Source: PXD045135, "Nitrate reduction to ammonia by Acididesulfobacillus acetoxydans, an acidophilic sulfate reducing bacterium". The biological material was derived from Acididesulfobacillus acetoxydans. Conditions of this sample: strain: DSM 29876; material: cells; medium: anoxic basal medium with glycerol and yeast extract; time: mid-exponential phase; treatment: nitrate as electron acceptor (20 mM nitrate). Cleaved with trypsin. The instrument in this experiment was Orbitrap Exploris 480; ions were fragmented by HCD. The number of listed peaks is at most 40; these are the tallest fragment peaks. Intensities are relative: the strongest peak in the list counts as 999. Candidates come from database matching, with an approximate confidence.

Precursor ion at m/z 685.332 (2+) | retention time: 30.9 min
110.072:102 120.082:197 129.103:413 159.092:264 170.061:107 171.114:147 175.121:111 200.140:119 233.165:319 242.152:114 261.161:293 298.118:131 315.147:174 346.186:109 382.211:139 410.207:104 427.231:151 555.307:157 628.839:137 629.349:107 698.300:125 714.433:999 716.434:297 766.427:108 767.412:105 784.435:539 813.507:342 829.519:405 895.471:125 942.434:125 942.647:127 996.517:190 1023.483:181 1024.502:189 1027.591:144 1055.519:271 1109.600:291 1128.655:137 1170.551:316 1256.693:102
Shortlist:
1. WQLMIN(+0.98)GESYK, probability 0.65
Observed mass: 1368.649 Da
Explained peaks:
110.072 102 unknown
120.082 197 unknown
129.103 413 y1-H2O
159.092 264 imm. W
170.061 107 unknown
171.114 147 unknown
175.121 111 unknown
200.140 119 unknown
233.165 319 unknown
242.152 114 unknown
261.161 293 unknown
298.118 131 b2-NH3
315.147 174 b2
346.186 109 unknown
382.211 139 unknown
410.207 104 unknown
427.231 151 unknown
555.307 157 unknown
628.839 137 unknown
629.349 107 unknown
698.300 125 y6
714.433 999 unknown
716.434 297 unknown
766.427 108 unknown
767.412 105 unknown
784.435 539 unknown
813.507 342 unknown
829.519 405 unknown
895.471 125 unknown
942.434 125 y8
942.647 127 unknown
996.517 190 unknown
1023.483 181 unknown
1024.502 189 unknown
1027.591 144 unknown
1055.519 271 y9
1109.600 291 unknown
1128.655 137 unknown
1170.551 316 unknown
1256.693 102 unknown